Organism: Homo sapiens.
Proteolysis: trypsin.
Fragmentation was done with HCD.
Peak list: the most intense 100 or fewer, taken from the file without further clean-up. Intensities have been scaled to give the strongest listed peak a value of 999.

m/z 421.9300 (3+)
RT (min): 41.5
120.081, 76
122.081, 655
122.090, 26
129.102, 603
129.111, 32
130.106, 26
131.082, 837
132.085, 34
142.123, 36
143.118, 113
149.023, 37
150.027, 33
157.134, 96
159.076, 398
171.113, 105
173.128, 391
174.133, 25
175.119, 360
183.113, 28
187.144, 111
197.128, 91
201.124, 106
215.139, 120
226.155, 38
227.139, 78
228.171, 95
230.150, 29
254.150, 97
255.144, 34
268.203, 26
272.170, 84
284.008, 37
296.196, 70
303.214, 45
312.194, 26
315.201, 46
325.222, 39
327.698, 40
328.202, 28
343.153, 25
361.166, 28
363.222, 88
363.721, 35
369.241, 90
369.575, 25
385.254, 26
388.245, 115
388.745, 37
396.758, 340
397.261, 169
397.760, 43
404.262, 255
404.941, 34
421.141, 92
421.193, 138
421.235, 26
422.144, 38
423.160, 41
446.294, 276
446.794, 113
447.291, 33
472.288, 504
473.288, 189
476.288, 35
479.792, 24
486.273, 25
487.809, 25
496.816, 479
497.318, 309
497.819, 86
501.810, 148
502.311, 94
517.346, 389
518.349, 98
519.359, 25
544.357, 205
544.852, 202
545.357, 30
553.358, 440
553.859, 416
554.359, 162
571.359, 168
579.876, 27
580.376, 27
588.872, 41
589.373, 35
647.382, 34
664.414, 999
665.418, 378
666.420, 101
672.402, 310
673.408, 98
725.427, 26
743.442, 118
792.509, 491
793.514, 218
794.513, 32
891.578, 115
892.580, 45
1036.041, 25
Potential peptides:
* SALTVKFLTKR, very strong
Modified residues: none | Calculated monoisotopic mass: 1262.7711 Da | Error: -2.3 ppm | Bonds covered: 10 of 10 | Protein's organism: Homo sapiens
Fragment matches:
175.119 → y1
303.214 → y2
404.262 → y3
517.346 → y4
664.414 → y5
792.509 → y6
396.758 → y6++
891.578 → y7
446.294 → y7++
496.816 → y8++
553.358 → y9++
369.241 → y9+++
588.872 → y10++
159.076 → b2
647.382 → y5-NH3
388.245 → y6-NH3++
487.809 → y8-H2O++
544.357 → y9-H2O++
579.876 → y10-H2O++
254.150 → b3-H2O
472.288 → b9-H2O++
131.082 → a2
173.128 → internal TV-CO
183.113 → internal TV-H2O
187.144 → internal LT-CO
197.128 → internal LT-H2O
201.124 → internal TV
215.139 → internal LT
228.171 → internal VK
230.150 → internal TK
476.288 → internal TVKF
120.081 → imm F
132.085 → a2 iso1
174.133 → internal TV-CO iso1
369.575 → y9+++ iso1
388.745 → y6-NH3++ iso1
397.261 → y6++ iso1
397.760 → y6++ iso2
446.794 → y7++ iso1
497.318 → y8++ iso1
497.819 → y8++ iso2
518.349 → y4 iso1
553.859 → y9++ iso1
554.359 → y9++ iso2
580.376 → y10-H2O++ iso1
589.373 → y10++ iso1
665.418 → y5 iso1
666.420 → y5 iso2
793.514 → y6 iso1
794.513 → y6 iso2
892.580 → y7 iso1